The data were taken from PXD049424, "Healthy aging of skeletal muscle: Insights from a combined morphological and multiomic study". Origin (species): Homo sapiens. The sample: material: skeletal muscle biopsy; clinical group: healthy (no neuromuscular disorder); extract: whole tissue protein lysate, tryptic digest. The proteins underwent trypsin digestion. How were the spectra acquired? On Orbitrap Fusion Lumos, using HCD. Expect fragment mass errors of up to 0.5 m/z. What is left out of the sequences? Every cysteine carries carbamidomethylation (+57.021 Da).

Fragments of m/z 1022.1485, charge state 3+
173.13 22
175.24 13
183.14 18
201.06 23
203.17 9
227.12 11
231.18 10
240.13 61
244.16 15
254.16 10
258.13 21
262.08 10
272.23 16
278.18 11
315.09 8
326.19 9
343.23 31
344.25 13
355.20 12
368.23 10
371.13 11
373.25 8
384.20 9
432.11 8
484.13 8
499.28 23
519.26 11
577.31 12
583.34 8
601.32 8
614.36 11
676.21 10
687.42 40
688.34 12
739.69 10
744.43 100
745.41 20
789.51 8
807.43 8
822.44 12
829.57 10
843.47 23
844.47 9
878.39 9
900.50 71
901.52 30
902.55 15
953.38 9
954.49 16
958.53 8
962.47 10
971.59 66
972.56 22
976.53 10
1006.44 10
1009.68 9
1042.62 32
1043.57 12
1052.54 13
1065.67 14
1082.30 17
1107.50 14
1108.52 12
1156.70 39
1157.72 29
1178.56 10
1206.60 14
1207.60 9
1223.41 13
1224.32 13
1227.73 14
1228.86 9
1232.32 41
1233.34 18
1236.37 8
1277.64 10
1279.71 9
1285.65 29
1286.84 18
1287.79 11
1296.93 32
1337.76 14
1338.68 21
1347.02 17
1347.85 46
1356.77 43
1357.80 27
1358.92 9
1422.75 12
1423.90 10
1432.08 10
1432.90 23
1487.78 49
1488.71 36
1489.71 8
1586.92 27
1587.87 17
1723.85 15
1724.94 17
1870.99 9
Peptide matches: {"VTGLTEGN(deam)EYEFHVMAENAAGVGPASGISR": "very likely"}
Error: -0.2 ppm | Protein match: Titin (TTN, Q8WZ42) | Position in protein: 29141-29170 | Taxon: Homo sapiens
Ion assignments: 175.24 -> y1, 262.08 -> y2, 519.26 -> y5, 687.42 -> y7, 744.43 -> y8, 843.47 -> y9, 900.50 -> y10, 971.59 -> y11, 1042.62 -> y12, 1156.70 -> y13, 1285.65 -> y14, 1356.77 -> y15, 1487.78 -> y16, 1586.92 -> y17, 1723.85 -> y18, 1870.99 -> y19, 1082.30 -> y21 2+, 1232.32 -> y24 2+, 1296.93 -> y25 2+, 1347.85 -> y26 2+, 1432.90 -> y28 2+, 201.06 -> b2, 258.13 -> b3, 371.13 -> b4, 601.32 -> b6, 789.51 -> b14 2+, 244.16 -> y2-H2O, 954.49 -> y11-NH3, 183.14 -> b2-H2O, 240.13 -> b3-H2O, 583.34 -> b6-H2O, 173.13 -> a2, 343.23 -> a4, 1338.68 -> y15-H2O or y26-H2O 2+, 688.34 -> y7 iso1, 745.41 -> y8 iso1, 844.47 -> y9 iso1, 901.52 -> y10 iso1, 972.56 -> y11 iso1, 1043.57 -> y12 iso1, 1157.72 -> y13 iso1, 1286.84 -> y14 iso1, 1357.80 -> y15 iso1, 1488.71 -> y16 iso1, 1587.87 -> y17 iso1, 1724.94 -> y18 iso1